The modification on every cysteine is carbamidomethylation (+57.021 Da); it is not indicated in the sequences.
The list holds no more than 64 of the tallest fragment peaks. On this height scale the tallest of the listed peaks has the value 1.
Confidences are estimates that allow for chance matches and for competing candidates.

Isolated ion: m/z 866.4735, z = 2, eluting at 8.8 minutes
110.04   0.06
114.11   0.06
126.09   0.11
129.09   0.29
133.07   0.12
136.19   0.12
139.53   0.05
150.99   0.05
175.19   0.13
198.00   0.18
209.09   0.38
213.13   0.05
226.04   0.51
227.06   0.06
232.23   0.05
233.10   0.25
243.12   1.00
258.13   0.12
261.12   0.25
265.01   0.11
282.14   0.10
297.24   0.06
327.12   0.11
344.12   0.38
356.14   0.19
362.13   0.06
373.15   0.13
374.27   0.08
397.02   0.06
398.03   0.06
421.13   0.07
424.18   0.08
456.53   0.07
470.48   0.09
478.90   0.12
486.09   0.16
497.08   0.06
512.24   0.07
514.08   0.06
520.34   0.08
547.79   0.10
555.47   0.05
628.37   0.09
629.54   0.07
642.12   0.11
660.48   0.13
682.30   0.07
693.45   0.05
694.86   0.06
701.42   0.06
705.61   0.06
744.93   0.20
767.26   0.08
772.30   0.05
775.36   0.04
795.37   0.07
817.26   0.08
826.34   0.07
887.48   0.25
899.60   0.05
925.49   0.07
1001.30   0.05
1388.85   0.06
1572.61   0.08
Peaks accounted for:
136.19  immonium Y
175.19  y1
226.04  b2-NH3
243.12  b2
258.13  y2-H2O
327.12  b3-NH3
344.12  b3
356.14  y3-NH3
373.15  y3
424.18  b4-NH3
486.09  y4
660.48  y6
694.86  y12++
887.48  y8
1388.85  y12
Best hit: NKTPYIQNLSSLPTR
Estimated probability: 99%
Also possible: none found
Molecular formula: C76H126N22O24 | Calculated monoisotopic mass: 1730.9315 Da | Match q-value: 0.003 | Observed mass: 1730.932 Da | Residues whose order the peaks leave open: N1-K2, P4-Q7, N8-L9, P13-T14

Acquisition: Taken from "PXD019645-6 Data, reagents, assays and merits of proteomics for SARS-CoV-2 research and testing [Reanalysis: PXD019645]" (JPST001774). Protease: trypsin. Note that the instrument was Orbitrap Fusion Lumos. The fragment scans are low resolution (about ±0.5 m/z).